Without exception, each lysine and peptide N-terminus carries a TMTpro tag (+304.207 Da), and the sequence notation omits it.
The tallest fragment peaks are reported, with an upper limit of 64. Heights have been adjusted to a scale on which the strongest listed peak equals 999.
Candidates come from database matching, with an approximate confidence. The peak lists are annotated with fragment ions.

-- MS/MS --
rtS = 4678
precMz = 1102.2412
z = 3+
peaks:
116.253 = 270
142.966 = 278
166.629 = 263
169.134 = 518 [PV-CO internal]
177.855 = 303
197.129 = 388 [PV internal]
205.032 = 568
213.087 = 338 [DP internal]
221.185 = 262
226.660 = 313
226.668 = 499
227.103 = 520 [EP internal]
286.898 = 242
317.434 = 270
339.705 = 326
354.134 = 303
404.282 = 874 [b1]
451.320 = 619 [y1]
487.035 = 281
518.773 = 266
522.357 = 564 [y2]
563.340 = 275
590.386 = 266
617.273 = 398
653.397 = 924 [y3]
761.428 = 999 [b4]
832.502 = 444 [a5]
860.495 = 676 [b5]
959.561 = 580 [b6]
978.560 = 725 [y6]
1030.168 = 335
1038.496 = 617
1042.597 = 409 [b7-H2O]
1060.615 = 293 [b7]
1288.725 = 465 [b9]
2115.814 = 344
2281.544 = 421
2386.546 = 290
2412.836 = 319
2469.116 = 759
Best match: VWGNVVTVEWADPVEEPDPEVMAK (90%)
Modifications: only the fixed ones; Chemical formula: C138[13C]14H232N30[15N]4O45S; Calculated mass: 3303.6983 Da; Precursor error: +1.1 ppm; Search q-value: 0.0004; Protein: Heterogeneous nuclear ribonucleoprotein R (HNRNPR, O43390); Precursor neutral mass: 3303.702 Da

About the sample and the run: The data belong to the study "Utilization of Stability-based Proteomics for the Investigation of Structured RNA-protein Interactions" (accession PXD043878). Organism: Homo sapiens. Experimental condition: strain: LNCaP; material: nuclear lysate. Digestion of the proteins employed trypsin. Data were collected with HCD fragmentation on Orbitrap Exploris 480.